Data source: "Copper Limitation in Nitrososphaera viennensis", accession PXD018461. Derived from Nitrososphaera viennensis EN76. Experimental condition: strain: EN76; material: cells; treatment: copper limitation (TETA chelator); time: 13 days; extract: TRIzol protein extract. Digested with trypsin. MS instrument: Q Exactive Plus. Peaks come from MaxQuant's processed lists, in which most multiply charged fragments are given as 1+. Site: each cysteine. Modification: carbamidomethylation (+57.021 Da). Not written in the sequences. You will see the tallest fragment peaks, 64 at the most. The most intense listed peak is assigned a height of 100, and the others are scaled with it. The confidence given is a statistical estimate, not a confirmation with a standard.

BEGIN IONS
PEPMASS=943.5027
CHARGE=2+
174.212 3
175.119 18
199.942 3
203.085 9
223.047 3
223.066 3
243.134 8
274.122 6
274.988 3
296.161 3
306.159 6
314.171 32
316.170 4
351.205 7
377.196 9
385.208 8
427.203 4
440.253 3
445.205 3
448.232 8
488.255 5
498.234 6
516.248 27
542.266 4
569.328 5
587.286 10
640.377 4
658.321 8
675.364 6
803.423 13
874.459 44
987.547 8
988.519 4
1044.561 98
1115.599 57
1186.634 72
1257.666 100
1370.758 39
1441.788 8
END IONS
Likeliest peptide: ELAMAIAAAGLAQNLAAMR
Assignment confidence: near certain, 99%
Chemical formula: C80H140N24O24S2
Calculated mass: 1884.9914 Da
Precursor mass error: -0.3 ppm
Bond coverage: 16 of 18
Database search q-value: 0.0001
Taxon: Nitrososphaera viennensis
Precursor neutral mass: 1884.991 Da
Peaks accounted for:
175.119,y_1+
203.085,int. AM
243.134,b_2+
274.122,int. AMA
296.161,b_3-H2O+
306.159,y_2+
314.171,b_3+
316.170,int. LAM
377.196,y_3+
427.203,b_4-H2O+
448.232,y_4+
488.255,a_5+
498.234,b_5-H2O+
516.248,b_5+
675.364,y_6+
803.423,y_7+
874.459,y_8+
987.547,y_9+
1044.561,y_10+
1115.599,y_11+
1186.634,y_12+
1257.666,y_13+
1370.758,y_14+
1441.788,y_15+